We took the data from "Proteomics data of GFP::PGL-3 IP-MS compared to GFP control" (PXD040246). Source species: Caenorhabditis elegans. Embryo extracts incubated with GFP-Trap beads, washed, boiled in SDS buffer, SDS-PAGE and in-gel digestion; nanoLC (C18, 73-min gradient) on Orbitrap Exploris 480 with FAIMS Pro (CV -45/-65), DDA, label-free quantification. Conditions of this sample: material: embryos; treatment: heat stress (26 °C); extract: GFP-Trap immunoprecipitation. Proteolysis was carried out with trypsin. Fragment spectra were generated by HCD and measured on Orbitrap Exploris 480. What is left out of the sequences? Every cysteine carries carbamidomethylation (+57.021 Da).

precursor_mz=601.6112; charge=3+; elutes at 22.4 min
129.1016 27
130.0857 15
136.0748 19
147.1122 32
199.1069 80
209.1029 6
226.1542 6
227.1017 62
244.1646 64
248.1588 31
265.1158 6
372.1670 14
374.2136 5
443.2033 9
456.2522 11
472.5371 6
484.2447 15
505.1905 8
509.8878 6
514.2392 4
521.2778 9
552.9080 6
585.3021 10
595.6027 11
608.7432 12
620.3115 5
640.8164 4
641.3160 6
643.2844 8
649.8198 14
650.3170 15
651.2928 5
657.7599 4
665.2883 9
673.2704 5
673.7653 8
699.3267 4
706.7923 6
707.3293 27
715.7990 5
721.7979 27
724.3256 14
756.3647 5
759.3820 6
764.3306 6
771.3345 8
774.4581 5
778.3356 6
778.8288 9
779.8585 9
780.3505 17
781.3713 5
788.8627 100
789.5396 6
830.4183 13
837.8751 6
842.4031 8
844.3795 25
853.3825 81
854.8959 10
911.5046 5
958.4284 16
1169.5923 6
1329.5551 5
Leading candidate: PEYDEEEHREQITK (99%)
Modified residues: none | Formula: C76H115N21O30 | Calculated mass: 1801.8119 Da | Precursor error: -0.1 ppm | Intensity explained: 65% | Cleavages seen: 10 of 13 | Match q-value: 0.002 | Protein match: Vitellogenin-6 (vit-6, P18948) | Measured neutral mass: 1801.812 Da | Peptide ends: one end was not made by the enzyme | Stretches of unproven order: H8-E10
Annotation:
788.8627: y12++
853.3825: y13++
199.1069: a2
227.1017: b2
147.1122: y1
248.1588: y2
129.1016: y1-H2O
707.3293: y11++
721.7979: b11++
844.3795: y13-H2O++
136.0748: imm Y
780.3505: y12-NH3++
650.3170: y10++ M+1
130.0857: y1-NH3
649.8198: y10++
595.6027: precursor-H2O+++
456.2522: y7++
585.3021: y9++
779.8585: y12-H2O++
505.1905: b4
778.3356: b12++
1169.5923: y9
641.3160: y10-NH3++
911.5046: y7
640.8164: y10-H2O++
657.7599: b10++